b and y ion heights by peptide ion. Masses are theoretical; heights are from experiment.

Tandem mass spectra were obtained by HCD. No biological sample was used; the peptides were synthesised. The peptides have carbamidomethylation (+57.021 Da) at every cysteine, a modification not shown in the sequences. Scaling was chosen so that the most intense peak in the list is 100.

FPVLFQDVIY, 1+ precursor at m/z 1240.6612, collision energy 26
(182.081,6) = y1, (245.128,45) = b2, (344.197,12) = b3, (457.281,30) = b4,
(604.349,24) = b5, (637.319,9) = y5, (732.408,33) = b6, (847.435,64) = b7,
(897.472,6) = y7, (946.503,97) = b8, (1059.587,100) = b9

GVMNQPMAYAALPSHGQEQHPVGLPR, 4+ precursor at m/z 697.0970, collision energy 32
(157.097,8) = b2, (175.119,3) = y1, (272.172,8) = y2, (288.138,5) = b3,
(319.703,7) = y6²⁺, (385.256,1) = y3, (388.232,4) = y7²⁺, (402.181,6) = b4,
(442.277,8) = y4, (452.237,3) = y12³⁺, (513.599,13) = y14³⁺, (530.239,8) = b5,
(541.346,3) = y5, (551.294,3) = y15³⁺, (598.652,4) = y17³⁺, (609.323,8) = y11²⁺,
(638.398,35) = y6, (653.006,5) = y18³⁺, (676.685,5) = y19³⁺, (677.852,14) = y12²⁺,
(720.365,4) = y20³⁺, (721.368,7) = y13²⁺, (752.716,28) = y21³⁺, (769.895,100) = y14²⁺,
(775.457,6) = y7, (826.437,20) = y15²⁺, (861.955,23) = y16²⁺, (897.474,26) = y17²⁺,
(903.516,3) = y8, (979.006,20) = y18²⁺, (1014.524,22) = y19²⁺, (1032.558,3) = y9,
(1080.044,6) = y20²⁺, (1128.571,11) = y21²⁺, (1160.617,2) = y10, (1217.639,7) = y11,
(1354.698,2) = y12, (1538.782,9) = y14

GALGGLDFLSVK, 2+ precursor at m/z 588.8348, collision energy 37
(129.066,12) = b2, (147.113,22) = y1, (242.150,11) = b3, (246.181,9) = y2,
(299.171,5) = b4, (333.213,40) = y3, (356.193,3) = b5, (446.297,21) = y4,
(593.366,24) = y5, (708.393,26) = y6, (821.477,9) = y7, (878.498,31) = y8,
(935.520,100) = y9, (1048.604,7) = y10

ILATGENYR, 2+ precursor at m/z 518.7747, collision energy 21
(227.175,70) = b2, (298.213,16) = b3, (370.172,1) = y6²⁺, (399.260,7) = b4,
(405.691,10) = y7²⁺, (452.225,2) = y3, (462.233,7) = y8²⁺, (581.268,3) = y4,
(638.289,18) = y5, (739.337,27) = y6, (810.374,100) = y7, (923.458,9) = y8

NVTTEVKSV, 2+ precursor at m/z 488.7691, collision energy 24
(118.086,2) = y1, (205.118,6) = y2, (214.119,42) = b2, (315.166,6) = b3,
(333.213,8) = y3, (382.213,2) = y7²⁺, (430.230,1) = b8²⁺, (431.748,1) = y8²⁺,
(432.282,6) = y4, (545.257,2) = b5, (561.324,6) = y5, (644.325,3) = b6,
(662.372,20) = y6, (763.420,100) = y7, (859.452,3) = b8, (862.488,1) = y8

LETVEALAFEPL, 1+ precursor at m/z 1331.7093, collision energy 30
(229.155,47) = y2, (243.134,42) = b2, (344.182,32) = b3, (572.293,31) = b5,
(643.330,100) = b6, (756.414,46) = b7, (827.451,50) = b8, (974.519,17) = b9

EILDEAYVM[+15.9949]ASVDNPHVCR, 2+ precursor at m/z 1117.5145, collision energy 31
(175.119,18) = y1, (243.134,31) = b2, (335.150,60) = y2, (434.218,30) = y3,
(471.245,22) = b4, (571.277,13) = y4, (600.288,13) = b5, (651.290,6) = y11²⁺,
(668.330,100) = y5, (671.325,39) = b6, (782.373,90) = y6, (834.388,27) = b7,
(882.396,7) = y15²⁺, (897.400,50) = y7, (933.456,12) = b8, (939.909,4) = y16²⁺,
(996.468,33) = y8, (1080.492,5) = b9, (1083.500,62) = y9, (1154.537,62) = y10,
(1238.561,33) = b11, (1301.573,54) = y11, (1337.629,28) = b12, (1400.641,28) = y12,
(1563.704,6) = y13

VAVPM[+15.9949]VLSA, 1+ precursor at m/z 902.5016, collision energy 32
(171.113,8) = b2, (177.087,2) = y2, (270.181,3) = b3, (290.171,2) = y3,
(367.234,3) = b4, (389.239,3) = y4, (514.269,18) = b5, (536.275,2) = y5,
(613.338,11) = b6, (633.328,100) = y6, (726.422,5) = b7, (732.396,5) = y7